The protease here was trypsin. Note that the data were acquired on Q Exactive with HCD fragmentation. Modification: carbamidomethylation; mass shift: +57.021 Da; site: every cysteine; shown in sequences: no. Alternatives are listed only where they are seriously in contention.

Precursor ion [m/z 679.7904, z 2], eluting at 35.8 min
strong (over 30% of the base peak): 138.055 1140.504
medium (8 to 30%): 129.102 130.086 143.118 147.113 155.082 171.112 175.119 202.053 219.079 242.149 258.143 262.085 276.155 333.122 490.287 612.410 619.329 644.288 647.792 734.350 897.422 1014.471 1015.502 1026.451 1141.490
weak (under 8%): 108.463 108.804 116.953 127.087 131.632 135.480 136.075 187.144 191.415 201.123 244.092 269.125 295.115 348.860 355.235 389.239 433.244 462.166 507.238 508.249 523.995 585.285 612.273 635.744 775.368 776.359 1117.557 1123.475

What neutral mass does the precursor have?
1357.566 Da, which is the difference m/z − 1.00728 multiplied by 2.

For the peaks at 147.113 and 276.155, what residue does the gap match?
Peak-to-peak difference 129.042; matches glutamate (E), residue mass 129.043.

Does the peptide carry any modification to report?
Yes. Modification entry: oxidation on M2.

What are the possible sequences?
#1 AM[Oxidation]NEYDETLEK | almost certain

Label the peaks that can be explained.
129.102 is y_1-18 | 130.086 is y_1-17 | 136.075 is imm. Y | 147.113 is y_1 | 155.082 is b_2-64 | 219.079 is b_2 | 258.143 is y_2-18 | 269.125 is b_3-64 | 276.155 is y_2 | 333.122 is b_3 | 389.239 is y_3 | 462.166 is b_4 | 490.287 is y_4 | 619.329 is y_5 | 647.792 is parent-64^2+ | 734.350 is y_6 | 897.422 is y_7 | 1123.475 is y_9-17 | 1140.504 is y_9

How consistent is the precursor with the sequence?
theoretical_mz=679.7927; error=-3.3 ppm.

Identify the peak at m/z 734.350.
The peak at m/z 734.350 belongs to y_6, i.e. the last 6 residues (DETLEK), charge 1+.

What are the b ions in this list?
b2, b3 and b4.

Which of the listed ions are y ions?
y1, y2, y3, y4, y5, y6, y7 and y9.